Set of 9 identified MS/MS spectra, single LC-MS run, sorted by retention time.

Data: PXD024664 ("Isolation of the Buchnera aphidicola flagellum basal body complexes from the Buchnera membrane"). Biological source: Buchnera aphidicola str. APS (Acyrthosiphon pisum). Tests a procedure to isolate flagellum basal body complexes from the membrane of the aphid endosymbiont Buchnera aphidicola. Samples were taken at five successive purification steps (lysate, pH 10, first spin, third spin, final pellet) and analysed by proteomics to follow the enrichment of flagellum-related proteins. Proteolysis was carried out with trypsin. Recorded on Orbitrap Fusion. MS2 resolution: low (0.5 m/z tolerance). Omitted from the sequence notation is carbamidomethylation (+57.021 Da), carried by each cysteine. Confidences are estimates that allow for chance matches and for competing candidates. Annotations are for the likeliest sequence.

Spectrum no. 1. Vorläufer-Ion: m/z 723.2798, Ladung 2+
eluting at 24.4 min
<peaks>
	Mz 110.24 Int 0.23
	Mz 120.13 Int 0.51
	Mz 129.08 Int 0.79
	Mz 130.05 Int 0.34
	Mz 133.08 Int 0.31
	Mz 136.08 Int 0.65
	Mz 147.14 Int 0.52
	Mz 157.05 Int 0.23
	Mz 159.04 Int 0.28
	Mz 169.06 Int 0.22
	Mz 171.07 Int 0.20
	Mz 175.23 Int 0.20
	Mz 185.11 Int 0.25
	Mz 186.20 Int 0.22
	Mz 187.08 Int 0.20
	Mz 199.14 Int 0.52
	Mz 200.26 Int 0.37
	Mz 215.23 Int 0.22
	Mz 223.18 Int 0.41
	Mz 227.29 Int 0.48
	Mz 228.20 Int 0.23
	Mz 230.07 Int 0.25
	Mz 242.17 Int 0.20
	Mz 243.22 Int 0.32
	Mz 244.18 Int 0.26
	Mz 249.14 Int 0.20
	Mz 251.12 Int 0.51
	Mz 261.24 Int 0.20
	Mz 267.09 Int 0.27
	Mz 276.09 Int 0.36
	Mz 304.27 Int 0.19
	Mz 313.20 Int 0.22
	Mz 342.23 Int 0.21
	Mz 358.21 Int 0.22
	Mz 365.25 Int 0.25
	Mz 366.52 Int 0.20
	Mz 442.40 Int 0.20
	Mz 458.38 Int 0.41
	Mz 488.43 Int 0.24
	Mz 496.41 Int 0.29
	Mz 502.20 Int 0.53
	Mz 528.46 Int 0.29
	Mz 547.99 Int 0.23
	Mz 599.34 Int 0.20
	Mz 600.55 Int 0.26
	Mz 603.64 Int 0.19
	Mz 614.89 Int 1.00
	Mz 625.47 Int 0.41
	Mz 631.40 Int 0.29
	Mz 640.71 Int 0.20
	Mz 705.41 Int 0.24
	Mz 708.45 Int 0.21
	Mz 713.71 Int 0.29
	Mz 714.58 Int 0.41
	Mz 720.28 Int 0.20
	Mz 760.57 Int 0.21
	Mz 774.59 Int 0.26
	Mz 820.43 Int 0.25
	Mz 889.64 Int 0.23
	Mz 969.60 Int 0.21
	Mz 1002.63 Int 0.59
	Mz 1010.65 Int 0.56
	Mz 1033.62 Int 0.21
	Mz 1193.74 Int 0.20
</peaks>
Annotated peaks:
* 133.08 = a1
* 147.14 = y1
* 261.24 = y2-NH3
* 276.09 = b2
* 365.25 = y3
* 496.41 = y4
* 625.47 = y5
* 708.45 = b6
* 714.58 = prec-H2O(2+)
* 1010.65 = y9
Peptide call: CDCGSQLEMSMK
Confidence: 0.99

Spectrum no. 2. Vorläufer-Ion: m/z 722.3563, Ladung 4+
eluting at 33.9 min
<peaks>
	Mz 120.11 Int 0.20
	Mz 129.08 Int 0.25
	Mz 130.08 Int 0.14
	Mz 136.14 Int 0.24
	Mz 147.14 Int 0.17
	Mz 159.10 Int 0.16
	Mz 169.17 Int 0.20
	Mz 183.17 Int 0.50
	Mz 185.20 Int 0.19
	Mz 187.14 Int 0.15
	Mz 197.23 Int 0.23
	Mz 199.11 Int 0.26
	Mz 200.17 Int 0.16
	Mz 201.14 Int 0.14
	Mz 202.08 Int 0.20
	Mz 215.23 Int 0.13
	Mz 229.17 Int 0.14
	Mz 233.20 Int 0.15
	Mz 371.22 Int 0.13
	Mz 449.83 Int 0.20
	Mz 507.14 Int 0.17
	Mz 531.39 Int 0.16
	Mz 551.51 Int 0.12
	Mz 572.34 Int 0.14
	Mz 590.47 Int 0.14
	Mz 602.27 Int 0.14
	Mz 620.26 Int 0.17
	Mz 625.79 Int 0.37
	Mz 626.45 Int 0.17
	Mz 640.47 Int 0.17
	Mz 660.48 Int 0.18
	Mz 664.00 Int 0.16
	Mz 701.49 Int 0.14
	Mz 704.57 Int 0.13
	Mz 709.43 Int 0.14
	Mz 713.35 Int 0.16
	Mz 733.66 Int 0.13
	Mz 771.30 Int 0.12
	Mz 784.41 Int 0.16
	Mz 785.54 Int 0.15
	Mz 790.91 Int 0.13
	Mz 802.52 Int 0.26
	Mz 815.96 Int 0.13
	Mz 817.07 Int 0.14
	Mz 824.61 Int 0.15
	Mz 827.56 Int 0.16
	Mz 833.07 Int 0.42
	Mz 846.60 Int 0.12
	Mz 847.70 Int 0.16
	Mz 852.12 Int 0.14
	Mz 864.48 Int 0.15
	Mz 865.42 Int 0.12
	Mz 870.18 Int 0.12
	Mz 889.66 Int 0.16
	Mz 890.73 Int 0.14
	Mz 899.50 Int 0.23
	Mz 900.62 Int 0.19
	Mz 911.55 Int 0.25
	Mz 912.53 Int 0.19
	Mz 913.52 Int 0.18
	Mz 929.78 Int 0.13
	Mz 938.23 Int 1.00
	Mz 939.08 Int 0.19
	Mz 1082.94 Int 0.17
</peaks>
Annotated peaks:
* 120.11 = imm F
* 136.14 = imm Y
* 147.14 = y1
* 202.08 = b2
* 572.34 = b5
* 602.27 = y5
* 625.79 = y16(3+)
* 701.49 = b6
* 784.41 = b7-H2O
* 802.52 = b7
* 833.07 = y14(2+)
* 870.18 = b16(2+)
* 889.66 = y15(2+)
* 899.50 = b8
* 912.53 = y7
* 938.23 = y16(2+)
Peptide call: SNIQEETPIPLSNSNNHVYFNNNIK
Confidence: 0.99

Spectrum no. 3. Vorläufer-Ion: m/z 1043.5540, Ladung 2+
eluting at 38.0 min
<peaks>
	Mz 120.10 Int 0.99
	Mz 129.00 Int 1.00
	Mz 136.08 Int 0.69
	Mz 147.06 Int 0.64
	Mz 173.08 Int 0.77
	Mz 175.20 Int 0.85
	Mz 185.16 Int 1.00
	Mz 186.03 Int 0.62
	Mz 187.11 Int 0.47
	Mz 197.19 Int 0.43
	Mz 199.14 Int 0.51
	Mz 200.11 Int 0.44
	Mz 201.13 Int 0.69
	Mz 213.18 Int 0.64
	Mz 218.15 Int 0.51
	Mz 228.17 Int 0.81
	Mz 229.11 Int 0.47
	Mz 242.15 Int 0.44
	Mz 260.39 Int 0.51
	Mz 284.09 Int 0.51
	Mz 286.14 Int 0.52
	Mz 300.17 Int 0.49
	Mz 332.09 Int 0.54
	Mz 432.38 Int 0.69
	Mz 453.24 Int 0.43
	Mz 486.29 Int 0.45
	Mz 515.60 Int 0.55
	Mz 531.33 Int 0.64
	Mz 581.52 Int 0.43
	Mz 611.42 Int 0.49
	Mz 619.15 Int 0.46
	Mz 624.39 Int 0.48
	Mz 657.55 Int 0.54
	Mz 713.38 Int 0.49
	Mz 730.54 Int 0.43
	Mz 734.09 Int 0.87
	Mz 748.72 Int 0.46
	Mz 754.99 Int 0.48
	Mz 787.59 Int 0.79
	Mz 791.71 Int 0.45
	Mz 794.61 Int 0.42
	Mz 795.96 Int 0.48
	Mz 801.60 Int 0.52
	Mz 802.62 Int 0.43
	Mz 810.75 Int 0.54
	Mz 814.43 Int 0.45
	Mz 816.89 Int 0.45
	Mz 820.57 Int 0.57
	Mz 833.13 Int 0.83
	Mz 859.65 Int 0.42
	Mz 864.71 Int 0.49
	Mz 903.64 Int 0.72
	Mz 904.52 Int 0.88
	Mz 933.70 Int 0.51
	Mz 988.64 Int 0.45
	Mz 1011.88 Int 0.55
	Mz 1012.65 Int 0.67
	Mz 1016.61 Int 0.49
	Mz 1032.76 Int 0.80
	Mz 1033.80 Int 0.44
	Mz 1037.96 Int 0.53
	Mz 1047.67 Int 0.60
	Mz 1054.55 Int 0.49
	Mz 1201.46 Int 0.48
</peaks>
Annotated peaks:
* 120.10 = imm F
* 147.06 = y1
* 218.15 = y2 or a3
* 228.17 = b3-H2O
* 820.57 = b8
* 864.71 = y16(2+)
* 933.70 = b9
* 1032.76 = b10
* 1033.80 = b10 iso1
* 1054.55 = y10
Peptide call: SGTLPVHQIVGM(ox)GESFVLAK
Confidence: 0.90

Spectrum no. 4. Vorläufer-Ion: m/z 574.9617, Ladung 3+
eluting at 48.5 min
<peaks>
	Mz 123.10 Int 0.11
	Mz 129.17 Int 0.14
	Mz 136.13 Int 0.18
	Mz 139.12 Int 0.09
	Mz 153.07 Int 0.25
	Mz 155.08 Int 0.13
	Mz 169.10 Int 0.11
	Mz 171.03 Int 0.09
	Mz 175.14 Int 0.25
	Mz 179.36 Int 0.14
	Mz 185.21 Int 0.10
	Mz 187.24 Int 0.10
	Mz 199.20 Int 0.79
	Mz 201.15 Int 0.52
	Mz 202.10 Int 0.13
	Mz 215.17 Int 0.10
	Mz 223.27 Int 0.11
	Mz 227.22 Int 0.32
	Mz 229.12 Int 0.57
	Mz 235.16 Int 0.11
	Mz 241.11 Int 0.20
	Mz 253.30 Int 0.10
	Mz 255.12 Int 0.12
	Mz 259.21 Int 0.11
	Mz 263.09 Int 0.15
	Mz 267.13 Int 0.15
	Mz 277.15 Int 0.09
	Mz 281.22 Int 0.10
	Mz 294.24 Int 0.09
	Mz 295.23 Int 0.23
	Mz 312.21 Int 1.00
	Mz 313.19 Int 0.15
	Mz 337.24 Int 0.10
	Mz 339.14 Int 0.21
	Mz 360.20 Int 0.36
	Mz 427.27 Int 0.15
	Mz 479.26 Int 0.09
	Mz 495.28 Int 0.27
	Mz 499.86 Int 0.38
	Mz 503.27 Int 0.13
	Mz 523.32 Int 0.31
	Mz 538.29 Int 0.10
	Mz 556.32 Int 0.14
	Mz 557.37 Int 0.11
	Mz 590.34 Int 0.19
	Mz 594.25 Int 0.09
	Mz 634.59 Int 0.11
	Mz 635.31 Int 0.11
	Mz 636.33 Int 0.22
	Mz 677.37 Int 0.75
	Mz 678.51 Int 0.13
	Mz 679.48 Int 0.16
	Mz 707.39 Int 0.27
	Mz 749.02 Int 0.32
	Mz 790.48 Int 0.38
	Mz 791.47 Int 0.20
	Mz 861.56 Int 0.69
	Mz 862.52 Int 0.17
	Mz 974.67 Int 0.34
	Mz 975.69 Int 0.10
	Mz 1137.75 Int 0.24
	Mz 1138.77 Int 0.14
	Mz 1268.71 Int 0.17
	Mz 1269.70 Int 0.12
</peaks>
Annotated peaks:
* 136.13 = imm Y
* 175.14 = y1
* 199.20 = a2
* 227.22 = b2
* 294.24 = y2-H2O
* 295.23 = y2-NH3
* 312.21 = y2
* 427.27 = y3
* 499.86 = y12(3+)
* 590.34 = y4
* 677.37 = y5
* 678.51 = y5 iso1
* 749.02 = y12(2+)
* 790.48 = y6
* 791.47 = y6 iso1
* 861.56 = y7
* 974.67 = y8
* 975.69 = y8 iso1
* 1137.75 = y9
* 1138.77 = y9 iso1
* 1268.71 = y10
* 1269.70 = y10 iso1
Peptide call: ILPMMYLALSYDHR
Confidence: 0.99

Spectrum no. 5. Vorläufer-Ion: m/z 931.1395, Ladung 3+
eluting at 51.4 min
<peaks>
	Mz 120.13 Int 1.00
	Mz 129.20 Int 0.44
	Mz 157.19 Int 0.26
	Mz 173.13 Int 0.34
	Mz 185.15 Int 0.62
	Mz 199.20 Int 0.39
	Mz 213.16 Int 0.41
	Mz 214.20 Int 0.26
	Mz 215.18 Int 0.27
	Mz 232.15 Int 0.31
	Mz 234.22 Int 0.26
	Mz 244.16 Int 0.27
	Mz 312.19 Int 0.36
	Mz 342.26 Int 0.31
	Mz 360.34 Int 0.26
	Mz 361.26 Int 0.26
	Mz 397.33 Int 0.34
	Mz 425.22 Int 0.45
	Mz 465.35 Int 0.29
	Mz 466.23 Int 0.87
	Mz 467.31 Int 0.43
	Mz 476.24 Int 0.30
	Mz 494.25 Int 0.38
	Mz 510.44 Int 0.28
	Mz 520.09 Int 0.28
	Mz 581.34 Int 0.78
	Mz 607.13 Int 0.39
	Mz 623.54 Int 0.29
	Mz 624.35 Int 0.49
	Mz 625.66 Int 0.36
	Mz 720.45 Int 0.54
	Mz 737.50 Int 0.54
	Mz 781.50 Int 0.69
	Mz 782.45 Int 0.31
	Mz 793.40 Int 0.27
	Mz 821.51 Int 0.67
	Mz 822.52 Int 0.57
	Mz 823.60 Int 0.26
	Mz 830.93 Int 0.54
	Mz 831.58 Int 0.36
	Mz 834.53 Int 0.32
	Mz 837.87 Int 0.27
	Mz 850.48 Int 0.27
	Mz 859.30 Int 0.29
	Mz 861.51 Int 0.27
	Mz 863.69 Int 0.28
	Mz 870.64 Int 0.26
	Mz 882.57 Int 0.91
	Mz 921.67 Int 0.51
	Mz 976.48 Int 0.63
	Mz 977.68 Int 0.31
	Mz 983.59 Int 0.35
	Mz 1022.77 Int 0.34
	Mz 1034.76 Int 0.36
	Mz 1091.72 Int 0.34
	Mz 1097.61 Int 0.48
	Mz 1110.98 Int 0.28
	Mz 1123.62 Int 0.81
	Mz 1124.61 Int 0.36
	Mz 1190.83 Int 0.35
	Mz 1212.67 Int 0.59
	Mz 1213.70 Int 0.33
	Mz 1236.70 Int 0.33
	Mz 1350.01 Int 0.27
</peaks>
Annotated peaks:
* 120.13 = imm F
* 157.19 = a2 or y1-H2O
* 185.15 = b2
* 215.18 = y2-NH3
* 232.15 = y2
* 361.26 = y3-H2O
* 466.23 = y4
* 581.34 = y5
* 781.50 = y7
* 782.45 = y7 iso1
* 870.64 = y16-H2O(2+)
* 882.57 = y8
* 921.67 = b9
* 983.59 = y9
* 1034.76 = b10
* 1091.72 = b11
* 1097.61 = y10
* 1190.83 = b12
* 1212.67 = y11
* 1213.70 = y11 iso1
Peptide call: IAPGQLNNILGVNFQDNTTSLDSFGR
Confidence: 0.99

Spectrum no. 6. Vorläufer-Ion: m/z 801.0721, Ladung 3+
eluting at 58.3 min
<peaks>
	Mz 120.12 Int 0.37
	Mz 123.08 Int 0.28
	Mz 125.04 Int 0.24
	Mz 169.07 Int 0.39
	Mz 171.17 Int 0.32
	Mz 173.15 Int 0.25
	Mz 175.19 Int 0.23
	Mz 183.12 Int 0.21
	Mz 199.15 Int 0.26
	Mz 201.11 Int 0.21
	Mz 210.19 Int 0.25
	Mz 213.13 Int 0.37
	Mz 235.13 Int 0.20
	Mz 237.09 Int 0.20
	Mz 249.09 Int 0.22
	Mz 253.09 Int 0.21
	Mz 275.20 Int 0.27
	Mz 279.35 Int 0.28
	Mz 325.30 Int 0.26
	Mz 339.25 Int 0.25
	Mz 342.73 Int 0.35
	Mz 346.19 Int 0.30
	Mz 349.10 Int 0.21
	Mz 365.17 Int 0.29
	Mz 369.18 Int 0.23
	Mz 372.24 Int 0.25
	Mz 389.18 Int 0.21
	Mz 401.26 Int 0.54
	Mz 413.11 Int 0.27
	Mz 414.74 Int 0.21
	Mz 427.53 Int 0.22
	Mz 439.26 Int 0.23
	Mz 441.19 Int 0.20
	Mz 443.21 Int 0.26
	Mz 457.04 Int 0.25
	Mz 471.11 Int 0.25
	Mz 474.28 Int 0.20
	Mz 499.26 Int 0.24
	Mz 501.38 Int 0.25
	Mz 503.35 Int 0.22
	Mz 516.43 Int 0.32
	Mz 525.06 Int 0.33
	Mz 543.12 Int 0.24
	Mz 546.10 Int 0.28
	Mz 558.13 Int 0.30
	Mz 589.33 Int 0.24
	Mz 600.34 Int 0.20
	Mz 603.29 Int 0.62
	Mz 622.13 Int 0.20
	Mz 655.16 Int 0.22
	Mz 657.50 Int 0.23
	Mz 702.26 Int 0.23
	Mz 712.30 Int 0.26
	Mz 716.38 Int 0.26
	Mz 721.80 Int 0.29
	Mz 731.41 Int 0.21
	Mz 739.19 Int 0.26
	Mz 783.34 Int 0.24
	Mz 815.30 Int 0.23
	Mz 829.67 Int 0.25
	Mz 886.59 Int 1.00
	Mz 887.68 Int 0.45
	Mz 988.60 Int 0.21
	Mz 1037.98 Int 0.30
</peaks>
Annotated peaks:
* 175.19 = y1
* 201.11 = a2 or y3(2+)
* 401.26 = y3
* 503.35 = b4
* 516.43 = y4
* 603.29 = y5
* 702.26 = b13(2+) or a6
* 712.30 = b6-H2O
* 716.38 = y6
* 829.67 = y7
* 886.59 = y8
* 887.68 = y8 iso1
Peptide call: IDNCNILGDNTDGIGLLSDLIR
Confidence: 0.90

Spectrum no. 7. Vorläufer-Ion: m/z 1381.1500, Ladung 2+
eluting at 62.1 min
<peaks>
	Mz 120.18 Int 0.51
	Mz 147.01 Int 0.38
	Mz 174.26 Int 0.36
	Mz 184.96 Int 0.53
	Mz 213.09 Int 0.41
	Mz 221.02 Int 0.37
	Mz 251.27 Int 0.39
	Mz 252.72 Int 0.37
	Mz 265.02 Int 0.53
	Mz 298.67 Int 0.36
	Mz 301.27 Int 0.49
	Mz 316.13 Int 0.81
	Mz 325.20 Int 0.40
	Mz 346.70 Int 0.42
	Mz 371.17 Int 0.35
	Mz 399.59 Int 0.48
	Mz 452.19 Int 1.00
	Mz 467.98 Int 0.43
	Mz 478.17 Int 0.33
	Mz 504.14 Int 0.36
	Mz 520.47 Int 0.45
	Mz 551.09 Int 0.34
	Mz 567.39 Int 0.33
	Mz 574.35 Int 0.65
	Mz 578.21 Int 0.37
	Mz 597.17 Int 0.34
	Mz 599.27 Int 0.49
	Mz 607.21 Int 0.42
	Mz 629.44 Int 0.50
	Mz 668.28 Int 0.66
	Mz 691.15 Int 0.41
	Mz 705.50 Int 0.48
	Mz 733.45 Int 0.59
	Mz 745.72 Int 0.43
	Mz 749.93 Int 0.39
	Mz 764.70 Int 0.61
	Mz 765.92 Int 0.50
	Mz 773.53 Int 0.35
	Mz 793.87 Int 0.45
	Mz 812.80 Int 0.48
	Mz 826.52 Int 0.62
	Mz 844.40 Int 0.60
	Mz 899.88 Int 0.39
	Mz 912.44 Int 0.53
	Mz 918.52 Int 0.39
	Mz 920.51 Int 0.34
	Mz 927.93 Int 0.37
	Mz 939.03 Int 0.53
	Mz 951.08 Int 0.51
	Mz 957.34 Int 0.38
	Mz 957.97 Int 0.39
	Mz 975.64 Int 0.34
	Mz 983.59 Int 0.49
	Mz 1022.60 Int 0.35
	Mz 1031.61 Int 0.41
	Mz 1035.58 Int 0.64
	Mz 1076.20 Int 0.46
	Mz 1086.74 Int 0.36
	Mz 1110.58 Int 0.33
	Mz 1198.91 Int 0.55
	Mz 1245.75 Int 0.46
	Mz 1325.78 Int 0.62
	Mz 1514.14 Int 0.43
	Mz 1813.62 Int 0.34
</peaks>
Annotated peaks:
* 147.01 = y1
* 316.13 = b3
* 504.14 = b5
* 599.27 = y4
* 844.40 = b8-H2O
* 912.44 = y7
* 983.59 = y8
* 1325.78 = y11
Peptide call: SDLMGEQTILCGMLQTASLLCYEK
Confidence: 0.90

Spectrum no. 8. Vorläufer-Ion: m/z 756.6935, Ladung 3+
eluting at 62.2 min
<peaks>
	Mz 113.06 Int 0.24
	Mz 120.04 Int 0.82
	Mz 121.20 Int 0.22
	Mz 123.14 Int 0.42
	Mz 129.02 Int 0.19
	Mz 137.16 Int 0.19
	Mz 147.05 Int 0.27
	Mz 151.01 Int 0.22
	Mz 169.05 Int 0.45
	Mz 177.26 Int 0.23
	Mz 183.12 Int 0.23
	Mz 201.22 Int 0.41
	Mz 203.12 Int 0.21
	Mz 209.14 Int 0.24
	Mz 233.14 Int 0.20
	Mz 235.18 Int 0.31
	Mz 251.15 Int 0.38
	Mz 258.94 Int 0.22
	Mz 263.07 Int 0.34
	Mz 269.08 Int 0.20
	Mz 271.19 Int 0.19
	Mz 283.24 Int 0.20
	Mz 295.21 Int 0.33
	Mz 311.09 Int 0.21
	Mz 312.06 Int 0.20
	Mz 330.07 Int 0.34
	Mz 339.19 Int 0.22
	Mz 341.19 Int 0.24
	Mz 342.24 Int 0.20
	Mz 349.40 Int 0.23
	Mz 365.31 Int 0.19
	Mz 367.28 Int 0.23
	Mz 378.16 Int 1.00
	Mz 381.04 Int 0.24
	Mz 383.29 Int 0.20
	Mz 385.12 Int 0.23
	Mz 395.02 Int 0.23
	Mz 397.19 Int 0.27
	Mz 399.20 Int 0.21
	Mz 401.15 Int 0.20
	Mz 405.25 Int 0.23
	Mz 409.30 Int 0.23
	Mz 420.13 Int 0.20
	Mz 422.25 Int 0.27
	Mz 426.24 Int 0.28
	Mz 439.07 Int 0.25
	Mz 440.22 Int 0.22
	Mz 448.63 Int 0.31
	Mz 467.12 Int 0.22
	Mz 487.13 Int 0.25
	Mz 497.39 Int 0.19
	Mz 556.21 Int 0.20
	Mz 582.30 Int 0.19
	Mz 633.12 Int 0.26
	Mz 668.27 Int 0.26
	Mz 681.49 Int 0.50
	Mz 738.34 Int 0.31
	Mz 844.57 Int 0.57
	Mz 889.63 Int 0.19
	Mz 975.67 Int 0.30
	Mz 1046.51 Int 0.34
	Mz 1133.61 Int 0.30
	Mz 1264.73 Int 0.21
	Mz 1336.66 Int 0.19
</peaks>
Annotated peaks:
* 120.04 = imm F
* 147.05 = y1
* 235.18 = a2
* 263.07 = b2
* 341.19 = y6(2+)
* 378.16 = b3
* 397.19 = y3
* 582.30 = y5
* 633.12 = y11(2+)
* 668.27 = y12(2+)
* 681.49 = y6
* 844.57 = y7
* 889.63 = y16(2+)
* 975.67 = y8
* 1046.51 = y9
* 1133.61 = y10
* 1264.73 = y11
Peptide call: FDDIEEAIAMSAMYVANHLK
Confidence: 0.99

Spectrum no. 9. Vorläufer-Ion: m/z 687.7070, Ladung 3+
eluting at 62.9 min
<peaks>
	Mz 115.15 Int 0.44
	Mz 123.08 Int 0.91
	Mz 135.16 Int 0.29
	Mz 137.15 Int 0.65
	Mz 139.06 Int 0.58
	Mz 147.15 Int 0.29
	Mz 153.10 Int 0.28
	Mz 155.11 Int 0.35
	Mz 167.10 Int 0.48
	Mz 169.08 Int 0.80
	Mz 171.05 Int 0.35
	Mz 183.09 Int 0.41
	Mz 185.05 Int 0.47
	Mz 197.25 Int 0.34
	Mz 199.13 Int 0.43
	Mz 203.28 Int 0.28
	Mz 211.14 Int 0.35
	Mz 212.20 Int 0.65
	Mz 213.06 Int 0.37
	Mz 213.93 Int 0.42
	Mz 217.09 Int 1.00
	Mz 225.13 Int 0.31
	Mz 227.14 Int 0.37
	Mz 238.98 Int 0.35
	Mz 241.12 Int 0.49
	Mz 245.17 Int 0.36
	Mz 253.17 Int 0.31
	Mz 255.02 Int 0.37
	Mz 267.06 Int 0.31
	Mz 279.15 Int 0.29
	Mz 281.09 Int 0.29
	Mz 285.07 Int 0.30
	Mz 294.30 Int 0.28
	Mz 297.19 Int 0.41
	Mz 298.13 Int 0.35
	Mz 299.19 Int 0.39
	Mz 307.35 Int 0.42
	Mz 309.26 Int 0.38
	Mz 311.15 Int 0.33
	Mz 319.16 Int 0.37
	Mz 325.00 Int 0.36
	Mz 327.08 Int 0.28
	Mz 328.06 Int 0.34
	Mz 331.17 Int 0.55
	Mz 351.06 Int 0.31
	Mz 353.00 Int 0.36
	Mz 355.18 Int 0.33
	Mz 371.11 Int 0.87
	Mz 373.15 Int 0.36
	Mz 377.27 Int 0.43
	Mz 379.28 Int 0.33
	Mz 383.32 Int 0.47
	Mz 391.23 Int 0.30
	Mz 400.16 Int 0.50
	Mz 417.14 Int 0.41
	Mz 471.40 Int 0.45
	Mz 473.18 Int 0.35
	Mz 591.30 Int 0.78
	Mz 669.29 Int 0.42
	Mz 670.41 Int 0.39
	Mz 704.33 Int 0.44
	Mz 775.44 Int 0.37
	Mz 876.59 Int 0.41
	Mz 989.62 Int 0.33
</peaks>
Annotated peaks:
* 147.15 = y1
* 217.09 = a2
* 245.17 = b2
* 591.30 = y6
* 704.33 = y7
* 775.44 = y8
* 876.59 = y9
* 989.62 = y10
Peptide call: MILSQEVASLITALGCGIGK
Confidence: 0.90